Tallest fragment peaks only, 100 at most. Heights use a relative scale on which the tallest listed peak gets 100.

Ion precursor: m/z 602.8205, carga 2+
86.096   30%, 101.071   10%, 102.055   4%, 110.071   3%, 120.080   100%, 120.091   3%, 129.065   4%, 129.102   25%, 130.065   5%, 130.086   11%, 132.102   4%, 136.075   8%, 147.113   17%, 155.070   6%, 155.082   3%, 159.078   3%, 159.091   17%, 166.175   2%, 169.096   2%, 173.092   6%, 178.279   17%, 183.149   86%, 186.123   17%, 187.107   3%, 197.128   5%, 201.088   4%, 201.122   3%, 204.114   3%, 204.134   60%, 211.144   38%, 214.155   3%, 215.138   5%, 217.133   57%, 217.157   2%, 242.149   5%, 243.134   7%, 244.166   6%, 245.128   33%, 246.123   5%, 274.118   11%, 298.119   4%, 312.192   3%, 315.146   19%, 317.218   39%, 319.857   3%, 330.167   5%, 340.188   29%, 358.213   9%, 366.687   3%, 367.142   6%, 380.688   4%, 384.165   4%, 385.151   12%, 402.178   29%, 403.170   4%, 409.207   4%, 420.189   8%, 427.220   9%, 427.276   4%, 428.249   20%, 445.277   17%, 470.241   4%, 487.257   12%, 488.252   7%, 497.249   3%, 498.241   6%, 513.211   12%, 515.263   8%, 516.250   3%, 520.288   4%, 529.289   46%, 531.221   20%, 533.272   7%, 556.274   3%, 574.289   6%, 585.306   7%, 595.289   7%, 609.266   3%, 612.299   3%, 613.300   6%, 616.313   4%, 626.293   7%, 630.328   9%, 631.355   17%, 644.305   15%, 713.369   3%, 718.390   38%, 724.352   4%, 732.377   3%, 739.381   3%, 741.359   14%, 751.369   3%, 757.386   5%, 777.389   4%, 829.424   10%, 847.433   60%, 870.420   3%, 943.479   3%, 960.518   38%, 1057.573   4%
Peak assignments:
- y1, 147.113
- y2, 204.134
- y3, 317.218
- y4, 445.277
- y5, 631.355
- y6, 718.390
- y7, 847.433
- y8, 960.518
- y9, 1057.573
- y9 2+, 529.289
- b2, 245.128
- b3, 358.213
- b4, 487.257
- b5, 574.289
- y1-H2O, 129.102
- y1-NH3, 130.086
- y2-H2O, 186.123
- y2-NH3, 187.107
- y4-NH3, 428.249
- y7-H2O, 829.424
- y9-H2O 2+, 520.288
- b5-H2O, 556.274
- b7-H2O, 870.420
- a2, 217.133
- internal PL-CO, 183.149
- internal PL, 211.144
- internal QI-CO, 214.155
- internal LE-CO, 215.138
- internal QI, 242.149
- internal LE, 243.134
- internal SW-CO, 246.123
- internal SW, 274.118
- internal WQ, 315.146
- internal LES, 330.167
- internal PLE, 340.188
- internal SWQ-H2O, 384.165
- internal SWQ, 402.178
- internal PLES, 427.220
- internal SWQI, 515.263
- internal LESW, 516.250
- internal ESWQ, 531.221
- internal PLESW, 613.300
- internal PLESWQ, 741.359
- imm. L/I, 86.096
- imm. Q, 101.071
- imm. E, 102.055
- imm. F, 120.080
- imm. W, 159.091
Putative peptide: FPLESWQIGK (99%)
PTMs: none
Molecular formula: C58H85N13O15
Calculated mass: 1203.6288 Da
Error: -2.0 ppm
Explained intensity: 79%
Backbone bonds with an ion: 9 of 9
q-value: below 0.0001
Protein: D-dopachrome decarboxylase (DDT, P30046)
Species: Homo sapiens
Neutral mass: 1203.626 Da
Specificity: one end was not made by the enzyme

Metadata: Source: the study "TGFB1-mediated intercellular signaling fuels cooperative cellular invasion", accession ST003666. The sample is from Homo sapiens. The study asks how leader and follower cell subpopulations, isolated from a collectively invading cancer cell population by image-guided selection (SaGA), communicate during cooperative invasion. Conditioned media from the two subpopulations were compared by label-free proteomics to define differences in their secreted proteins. The peptides result from digestion with trypsin. Spectra were recorded on Thermo Orbitrap Fusion Lumos Tribrid using HCD fragmentation.